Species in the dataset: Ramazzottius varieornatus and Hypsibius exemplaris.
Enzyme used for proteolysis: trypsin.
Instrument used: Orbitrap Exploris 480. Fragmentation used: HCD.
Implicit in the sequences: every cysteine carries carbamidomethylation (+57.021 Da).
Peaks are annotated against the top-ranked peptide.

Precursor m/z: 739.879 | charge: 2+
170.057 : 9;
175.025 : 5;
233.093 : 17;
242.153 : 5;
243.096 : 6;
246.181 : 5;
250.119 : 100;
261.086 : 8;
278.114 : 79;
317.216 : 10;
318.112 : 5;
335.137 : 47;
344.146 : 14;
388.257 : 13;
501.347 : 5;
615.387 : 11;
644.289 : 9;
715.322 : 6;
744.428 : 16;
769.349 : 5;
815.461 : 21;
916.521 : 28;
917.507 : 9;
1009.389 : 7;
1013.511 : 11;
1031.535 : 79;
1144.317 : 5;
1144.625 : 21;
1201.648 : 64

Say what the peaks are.
250.12 a2, 278.11 b2, 1031.54 y10, 1201.65 y12, 335.14 b3, 916.52 y9, 815.46 y8, 1144.63 y11, 744.43 y7, 388.26 y4, 615.39 y6, 1013.51 y10-18, 317.22 y3, 261.09 b2-17, 242.15 internal AAV, 318.11 b3-17, 246.18 y2, 501.35 y5

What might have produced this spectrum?
NYGIDTAENIAAVK [very strong]

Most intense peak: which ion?
That's a2 at m/z 250.119, in other words the first 2 residues (NY), charge 1+, minus CO.

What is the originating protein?
Farnesyl pyrophosphate synthase (BV898_05916, A0A1W0WY65, Hypsibius exemplaris), residues 401 to 414.

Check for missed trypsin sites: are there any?
Zero missed sites.

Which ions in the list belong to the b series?
b2 and b3.